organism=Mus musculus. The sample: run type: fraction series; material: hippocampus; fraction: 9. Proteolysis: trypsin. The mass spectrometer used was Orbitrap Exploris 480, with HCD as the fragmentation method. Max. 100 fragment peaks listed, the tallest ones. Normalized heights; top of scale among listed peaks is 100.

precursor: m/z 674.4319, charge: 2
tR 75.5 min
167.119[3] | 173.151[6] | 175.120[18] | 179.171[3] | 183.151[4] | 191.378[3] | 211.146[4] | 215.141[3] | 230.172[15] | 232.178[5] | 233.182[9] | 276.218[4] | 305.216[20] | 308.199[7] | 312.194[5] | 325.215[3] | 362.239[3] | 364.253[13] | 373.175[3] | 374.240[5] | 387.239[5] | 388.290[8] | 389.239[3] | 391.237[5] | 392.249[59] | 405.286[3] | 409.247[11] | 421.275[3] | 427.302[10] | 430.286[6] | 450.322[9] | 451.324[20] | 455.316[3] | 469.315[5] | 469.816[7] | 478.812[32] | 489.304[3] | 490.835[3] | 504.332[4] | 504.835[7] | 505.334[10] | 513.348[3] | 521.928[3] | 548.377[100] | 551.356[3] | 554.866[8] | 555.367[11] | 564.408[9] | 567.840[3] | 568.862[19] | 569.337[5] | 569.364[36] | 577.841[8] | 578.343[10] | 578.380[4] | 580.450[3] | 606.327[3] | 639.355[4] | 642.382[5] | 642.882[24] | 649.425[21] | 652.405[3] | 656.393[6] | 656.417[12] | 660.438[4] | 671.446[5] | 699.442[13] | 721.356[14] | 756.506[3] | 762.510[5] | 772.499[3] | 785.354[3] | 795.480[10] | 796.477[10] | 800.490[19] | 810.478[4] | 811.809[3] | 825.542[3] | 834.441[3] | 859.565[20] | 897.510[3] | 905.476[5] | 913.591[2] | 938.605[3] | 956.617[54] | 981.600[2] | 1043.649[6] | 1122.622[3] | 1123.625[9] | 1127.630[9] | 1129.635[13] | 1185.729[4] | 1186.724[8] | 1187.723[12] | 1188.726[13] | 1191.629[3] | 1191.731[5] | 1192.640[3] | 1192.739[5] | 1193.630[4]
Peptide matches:
- [TMTpro]-SPPLTPK[TMTpro]: very high, 99%
Precursor error: +5.5 ppm
Backbone bonds with an ion: 6 of 6
Protein's organism: Mus musculus
Interpreted peaks: 305.22 [cleaved tag], 308.20 [PPL internal], 312.19 [PLT internal], 364.25 [a1], 392.25 [b1], 409.25 [PPLT internal], 430.29 [y5^2], 451.32 [y1], 478.81 [y6^2], 489.30 [b2], 548.38 [y2], 649.43 [y3], 671.45 [a4], 699.44 [b4], 762.51 [y4], 772.50 [a5], 800.49 [b5], 859.57 [y5], 938.61 [y6-H2O], 956.62 [y6]